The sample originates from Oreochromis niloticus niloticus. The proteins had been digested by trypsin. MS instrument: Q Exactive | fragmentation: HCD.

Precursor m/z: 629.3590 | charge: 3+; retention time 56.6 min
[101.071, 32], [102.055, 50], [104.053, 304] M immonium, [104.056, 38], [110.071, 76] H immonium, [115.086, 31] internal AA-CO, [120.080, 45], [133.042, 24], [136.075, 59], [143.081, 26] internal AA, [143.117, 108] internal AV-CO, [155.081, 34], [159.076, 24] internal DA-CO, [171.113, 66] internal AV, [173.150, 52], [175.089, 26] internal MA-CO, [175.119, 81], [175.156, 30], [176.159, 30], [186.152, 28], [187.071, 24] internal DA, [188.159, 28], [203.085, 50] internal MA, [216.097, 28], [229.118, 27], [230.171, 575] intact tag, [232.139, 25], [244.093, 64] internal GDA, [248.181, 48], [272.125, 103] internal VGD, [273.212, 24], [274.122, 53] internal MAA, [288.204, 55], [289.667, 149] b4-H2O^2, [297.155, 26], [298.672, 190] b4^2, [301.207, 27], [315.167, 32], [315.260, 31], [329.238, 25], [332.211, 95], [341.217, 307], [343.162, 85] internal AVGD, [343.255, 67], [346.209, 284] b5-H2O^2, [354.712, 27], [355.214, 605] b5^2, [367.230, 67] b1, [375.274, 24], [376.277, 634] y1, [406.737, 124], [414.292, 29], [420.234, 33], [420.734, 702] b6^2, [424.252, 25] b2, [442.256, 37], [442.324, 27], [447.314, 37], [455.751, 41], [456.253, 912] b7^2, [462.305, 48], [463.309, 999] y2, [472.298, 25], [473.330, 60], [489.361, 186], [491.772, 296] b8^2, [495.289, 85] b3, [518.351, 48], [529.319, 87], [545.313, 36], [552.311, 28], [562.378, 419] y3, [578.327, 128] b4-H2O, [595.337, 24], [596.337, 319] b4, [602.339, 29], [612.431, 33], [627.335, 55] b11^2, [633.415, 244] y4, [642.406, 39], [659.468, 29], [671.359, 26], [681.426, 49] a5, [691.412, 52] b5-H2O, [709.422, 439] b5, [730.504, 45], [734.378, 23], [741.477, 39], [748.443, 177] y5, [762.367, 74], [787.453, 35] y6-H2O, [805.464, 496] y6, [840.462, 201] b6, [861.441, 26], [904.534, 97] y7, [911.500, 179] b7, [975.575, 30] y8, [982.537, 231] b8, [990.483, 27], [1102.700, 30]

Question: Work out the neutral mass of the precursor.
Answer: The expression (m/z − 1.00728) × 3 evaluates to 1885.055 Da.

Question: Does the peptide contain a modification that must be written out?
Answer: Yes: a TMT 6/10/11-plex tag on the N-terminus and a TMT 6/10/11-plex tag on K15.

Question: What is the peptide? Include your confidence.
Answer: [TMT6plex]-HGATIMAAVGDAVSK[TMT6plex]
Match confidence: firm
Other possibilities: none
Another precursor seems to contribute: [TMT6plex]-ALDLVAAK[TMT6plex] (2+, m/z 629.91): b2 414.292, y2 447.314, y3 518.351, b3 529.319, b4 642.406, y5 730.504, b5 741.477